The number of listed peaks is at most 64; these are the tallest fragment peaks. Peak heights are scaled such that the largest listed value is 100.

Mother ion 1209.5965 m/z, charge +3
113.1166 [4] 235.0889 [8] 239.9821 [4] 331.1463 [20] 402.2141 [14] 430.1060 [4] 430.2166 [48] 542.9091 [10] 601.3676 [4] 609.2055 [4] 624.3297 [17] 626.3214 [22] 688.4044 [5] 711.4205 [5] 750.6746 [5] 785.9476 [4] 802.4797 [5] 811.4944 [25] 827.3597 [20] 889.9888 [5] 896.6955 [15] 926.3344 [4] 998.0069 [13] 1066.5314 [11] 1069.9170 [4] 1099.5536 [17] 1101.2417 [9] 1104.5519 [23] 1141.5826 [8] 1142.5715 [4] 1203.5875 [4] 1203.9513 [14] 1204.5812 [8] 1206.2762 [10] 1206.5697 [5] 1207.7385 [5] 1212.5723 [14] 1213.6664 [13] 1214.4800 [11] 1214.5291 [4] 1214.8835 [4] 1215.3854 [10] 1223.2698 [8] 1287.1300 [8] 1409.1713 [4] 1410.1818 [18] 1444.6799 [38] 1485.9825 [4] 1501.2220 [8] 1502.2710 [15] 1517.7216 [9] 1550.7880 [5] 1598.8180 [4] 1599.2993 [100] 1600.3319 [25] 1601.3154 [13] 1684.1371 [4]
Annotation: -
Plausible peptides: not identified
Precursor neutral mass: 3625.768 Da

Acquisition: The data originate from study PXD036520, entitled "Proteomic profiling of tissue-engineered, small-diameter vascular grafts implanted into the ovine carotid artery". The material is from Ovis aries. Proteins were cut into peptides with trypsin. Tandem mass spectra were obtained on timsTOF Pro.